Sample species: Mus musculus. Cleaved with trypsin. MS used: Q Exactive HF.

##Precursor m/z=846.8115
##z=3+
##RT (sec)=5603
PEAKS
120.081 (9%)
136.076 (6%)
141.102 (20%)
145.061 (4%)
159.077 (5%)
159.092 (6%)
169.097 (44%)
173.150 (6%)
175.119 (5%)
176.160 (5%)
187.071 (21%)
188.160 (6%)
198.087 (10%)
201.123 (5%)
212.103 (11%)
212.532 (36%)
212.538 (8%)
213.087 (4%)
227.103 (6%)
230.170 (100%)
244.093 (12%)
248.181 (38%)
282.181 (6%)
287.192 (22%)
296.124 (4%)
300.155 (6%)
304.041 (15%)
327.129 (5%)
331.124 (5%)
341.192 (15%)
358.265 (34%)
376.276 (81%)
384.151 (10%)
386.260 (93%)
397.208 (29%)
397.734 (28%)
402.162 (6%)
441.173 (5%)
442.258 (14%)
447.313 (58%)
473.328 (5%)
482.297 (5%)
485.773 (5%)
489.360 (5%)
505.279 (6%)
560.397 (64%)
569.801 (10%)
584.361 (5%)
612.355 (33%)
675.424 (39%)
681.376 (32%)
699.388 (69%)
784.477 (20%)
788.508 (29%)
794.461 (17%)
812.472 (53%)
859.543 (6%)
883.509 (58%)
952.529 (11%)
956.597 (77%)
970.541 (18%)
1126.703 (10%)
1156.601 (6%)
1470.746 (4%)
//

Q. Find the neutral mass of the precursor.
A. The calculation (m/z − 1.00728) × 3 returns 2537.413 Da.

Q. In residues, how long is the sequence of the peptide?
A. Length: 23 residues.

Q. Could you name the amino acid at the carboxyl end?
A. That is lysine (K).

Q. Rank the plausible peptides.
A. (+229.16)-GVPESLASGEGAGAGLPALDLAK(+229.16) 99%

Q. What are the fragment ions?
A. 376.276 -> y1; 447.313 -> y2; 560.397 -> y3; 675.424 -> y4; 788.508 -> y5; 859.543 -> y6; 956.597 -> y7; 1126.703 -> y9; 287.192 -> b1; 386.260 -> b2; 612.355 -> b4; 699.388 -> b5; 812.472 -> b6; 883.509 -> b7; 970.541 -> b8; 1156.601 -> b10; 681.376 -> b5-H2O; 794.461 -> b6-H2O; 952.529 -> b8-H2O; 358.265 -> a2; 584.361 -> a4; 784.477 -> a6; 141.102 -> internal PA-CO; 145.061 -> internal SG; 159.077 -> internal AS; 169.097 -> internal PA; 187.071 -> internal GE; 201.123 -> internal SL; 227.103 -> internal PE; 244.093 -> internal GEG; 282.181 -> internal LPA; 300.155 -> internal ALD; 331.124 -> internal SGEG; 397.208 -> internal PALD; 230.170 -> intact tag

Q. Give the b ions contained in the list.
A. b1, b2, b4, b5, b6, b7, b8 and b10.

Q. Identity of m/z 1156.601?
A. At m/z 1156.601 the ion is b10, which denotes the first 10 residues (GVPESLASGE), charge 1+.